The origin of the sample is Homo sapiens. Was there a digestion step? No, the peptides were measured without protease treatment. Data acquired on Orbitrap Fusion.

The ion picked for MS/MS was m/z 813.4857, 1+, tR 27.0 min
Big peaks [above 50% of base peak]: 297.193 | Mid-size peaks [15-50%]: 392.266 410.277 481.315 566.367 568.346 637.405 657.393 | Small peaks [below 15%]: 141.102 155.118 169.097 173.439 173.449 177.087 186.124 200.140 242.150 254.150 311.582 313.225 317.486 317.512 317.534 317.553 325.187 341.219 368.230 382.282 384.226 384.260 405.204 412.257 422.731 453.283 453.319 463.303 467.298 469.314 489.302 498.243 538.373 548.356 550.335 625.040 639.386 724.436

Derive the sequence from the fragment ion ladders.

For the precursor at m/z 813.4857 in charge state 1+, the neutral mass is 812.478 Da.

y-ion ladder, read starting at the C-terminus, from H2O plus a proton (19.018):
y2 177.087: +158.069 = a gap (could be A + S, or G + T, in either order)
y? 489.302: +312.215 = maybe R + R
y? 657.393: +168.091 = a gap (could be A + P, in either order)
Delta (MH+ - last y): 156.09 = a gap (could be R, or G + V, in either order)

b ladder, starting at 1.007 for a proton, read from the N-terminus:
b? 254.150: +253.143 = a gap (could be P + R, in either order)
b? 325.187: +71.037 = A
b? 453.283: +128.096 = K
b? 566.367: +113.084 = L/I
b? 637.405: +71.038 = A
b? 724.436: +87.031 = S
Final b -> MH+ less water: 71.04 = A

Given the precursor mass, the b ion at 254.150 and the y ion at 657.393 break bonds that are 97.05 apart: P

The steps fix [156.09 Da]PAKLASA, where a mass stands for residues that they leave open. L is written for L/I.

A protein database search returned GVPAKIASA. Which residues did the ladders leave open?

156.09 Da is GV, whose residues add up to 156.090.
Whole peptide: calculated 812.476 Da, measured 812.478.

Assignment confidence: 99%
Peaks accounted for:
a4+ 297.193
b6+ 566.367
int PAKI 410.277
y7+ 657.393
int PAKIA 481.315
b7+ 637.405
int PAKIAS 568.346
b6-H2O+ 548.356
y5+ 489.302
a6+ 538.373
b5+ 453.283
b3+ 254.150
b4+ 325.187
y7-H2O+ 639.386
int AKI 313.225
b8+ 724.436
int AKIA 384.260
y2+ 177.087